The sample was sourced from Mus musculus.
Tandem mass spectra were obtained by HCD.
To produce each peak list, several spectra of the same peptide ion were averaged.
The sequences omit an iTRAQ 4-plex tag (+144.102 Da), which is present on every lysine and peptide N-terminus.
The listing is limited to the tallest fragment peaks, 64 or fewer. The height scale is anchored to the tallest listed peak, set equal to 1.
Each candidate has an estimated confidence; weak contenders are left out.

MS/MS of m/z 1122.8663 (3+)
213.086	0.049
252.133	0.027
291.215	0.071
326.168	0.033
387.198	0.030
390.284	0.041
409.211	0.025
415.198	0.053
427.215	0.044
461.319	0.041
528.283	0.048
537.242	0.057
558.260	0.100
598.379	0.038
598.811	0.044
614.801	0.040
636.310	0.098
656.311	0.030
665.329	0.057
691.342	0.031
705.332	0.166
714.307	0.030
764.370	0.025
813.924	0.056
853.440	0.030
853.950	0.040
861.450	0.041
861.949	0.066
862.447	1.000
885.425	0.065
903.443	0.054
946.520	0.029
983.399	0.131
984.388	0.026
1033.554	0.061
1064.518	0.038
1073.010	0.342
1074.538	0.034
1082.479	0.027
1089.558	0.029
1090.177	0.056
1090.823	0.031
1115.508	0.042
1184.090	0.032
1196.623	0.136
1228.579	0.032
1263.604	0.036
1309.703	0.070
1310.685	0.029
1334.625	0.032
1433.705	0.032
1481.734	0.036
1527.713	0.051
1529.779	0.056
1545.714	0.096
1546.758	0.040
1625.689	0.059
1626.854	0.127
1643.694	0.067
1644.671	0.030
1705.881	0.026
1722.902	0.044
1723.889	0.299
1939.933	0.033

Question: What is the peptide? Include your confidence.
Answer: M(+15.99)SSAVS(+79.97)PTPDITSEPPGYIYSSNFHAVK, fairly high

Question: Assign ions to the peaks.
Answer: y1+ (291.215) | y2+ (390.284) | y3+ (461.319) | y4+ (598.379) | y7+ (946.520) | y8+ (1033.554) | y9+ (1196.623) | y9++ (598.811) | y10+ (1309.703) | y12+ (1529.779) | y13+ (1626.854) | y13++ (813.924) | y14+ (1723.889) | y14++ (862.447) | y16+ (1939.933) | b4+ (537.242) | b5+ (636.310) | b14+ (1643.694) | y14-H2O+ (1705.881) | y14-H2O++ (853.440) | y14-NH3++ (853.950) | b6-H3PO4+ (705.332) | b8-H3PO4+ (903.443) | b8-H2O+ (983.399) | b10-H3PO4+ (1115.508) | b11-H3PO4+ (1228.579) | b14-H3PO4+ (1545.714) | b14-H2O+ (1625.689) | internal-PD (213.086) | internal-PPG (252.133) | internal-PDI (326.168) | internal-PPGY (415.198) | internal-TPDI (427.215) | internal-PPGYI (528.283) | internal-PPGYIY (691.342) | b8-H2O+ isotope (984.388) | y10+ isotope (1310.685) | b14+ isotope (1644.671)

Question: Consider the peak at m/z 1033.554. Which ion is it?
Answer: Ion y8+ is the peak at m/z 1033.554: the last 8 residues (SSNFHAVK), charge 1+.

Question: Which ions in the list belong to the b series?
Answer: b4, b5 and b14.

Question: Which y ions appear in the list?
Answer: y1, y2, y3, y4, y7, y8, y9, y10, y12, y13, y14 and y16.